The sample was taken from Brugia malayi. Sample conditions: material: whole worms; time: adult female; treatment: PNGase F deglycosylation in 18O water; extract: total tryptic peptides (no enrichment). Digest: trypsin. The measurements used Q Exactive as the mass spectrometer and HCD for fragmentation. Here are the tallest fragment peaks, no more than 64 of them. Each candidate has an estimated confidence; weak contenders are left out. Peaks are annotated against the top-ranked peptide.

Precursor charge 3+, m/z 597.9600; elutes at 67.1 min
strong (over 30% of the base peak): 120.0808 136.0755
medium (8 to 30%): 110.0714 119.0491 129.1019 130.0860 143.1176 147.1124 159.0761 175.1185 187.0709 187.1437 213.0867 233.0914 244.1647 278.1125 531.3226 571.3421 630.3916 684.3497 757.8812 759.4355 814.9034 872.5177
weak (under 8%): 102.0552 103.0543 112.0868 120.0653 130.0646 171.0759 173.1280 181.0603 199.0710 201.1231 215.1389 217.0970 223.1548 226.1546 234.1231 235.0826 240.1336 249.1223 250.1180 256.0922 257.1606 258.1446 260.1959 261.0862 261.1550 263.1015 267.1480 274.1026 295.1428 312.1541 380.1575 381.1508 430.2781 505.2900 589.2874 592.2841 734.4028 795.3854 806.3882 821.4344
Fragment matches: 175.1185: y1 +R | 430.2781: y4 +GVV | 531.3226: y5 +T | 630.3916: y6 +V | 759.4355: y7 +E | 872.5177: y8 +I | 505.2900: y9++ +H | 684.3497: y12++ +DEN | 757.8812: y13++ +F | 814.9034: y14++ +N | 278.1125: b2 +YN | 257.1606: y2-NH3 | 806.3882: y14-NH3++ | 261.0862: b2-NH3 | 250.1180: a2 | 592.2841: parent-NH3+++ | 159.0761: internal TG | 173.1280: internal VT-CO | 201.1231: internal VT | 240.1336: internal VTG-H2O | 258.1446: internal VTG | 263.1015: internal FD | 381.1508: internal ENH | 102.0552: Imm-E | 110.0714: Imm-H | 112.0868: Imm-R-NH3 | 120.0808: Imm-F | 136.0755: Imm-Y
Putative IDs:
* YNFDENHIEVTGVVR [very high]
Modifications: none
Precursor mass error: -0.3 ppm
Bond coverage: 10 of 14
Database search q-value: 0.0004
Protein's organism: Brugia malayi
Observed mass: 1790.858 Da
Order not shown by the fragments: D4-N6, G12-V14